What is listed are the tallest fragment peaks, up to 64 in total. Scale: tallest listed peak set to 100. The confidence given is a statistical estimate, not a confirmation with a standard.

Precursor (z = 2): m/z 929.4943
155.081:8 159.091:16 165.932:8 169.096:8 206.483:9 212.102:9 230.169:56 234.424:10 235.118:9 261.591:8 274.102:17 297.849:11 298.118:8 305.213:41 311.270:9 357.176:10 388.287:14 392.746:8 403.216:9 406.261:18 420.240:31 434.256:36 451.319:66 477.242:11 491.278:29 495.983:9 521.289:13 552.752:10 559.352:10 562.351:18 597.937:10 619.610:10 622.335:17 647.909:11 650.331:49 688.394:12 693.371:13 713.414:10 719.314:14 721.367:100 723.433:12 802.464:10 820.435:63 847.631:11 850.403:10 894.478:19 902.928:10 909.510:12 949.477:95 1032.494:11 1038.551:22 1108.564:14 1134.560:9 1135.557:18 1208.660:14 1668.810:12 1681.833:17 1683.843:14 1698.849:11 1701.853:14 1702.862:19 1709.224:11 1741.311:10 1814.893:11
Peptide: no peptide assigned
Measured neutral mass: 1856.974 Da

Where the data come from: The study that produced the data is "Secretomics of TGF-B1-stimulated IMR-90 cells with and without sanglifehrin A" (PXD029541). organism=Homo sapiens. The study asks whether the natural product sanglifehrin A, which targets the collagen chaperone cyclophilin B, reduces collagen secretion by activated myofibroblasts. The secreted proteins of TGF-beta1-stimulated IMR-90 lung fibroblasts, with and without sanglifehrin A, were profiled by TMT-labelled quantitative proteomics. Each run holds a fraction of one multiplexed pool. The protease here was trypsin.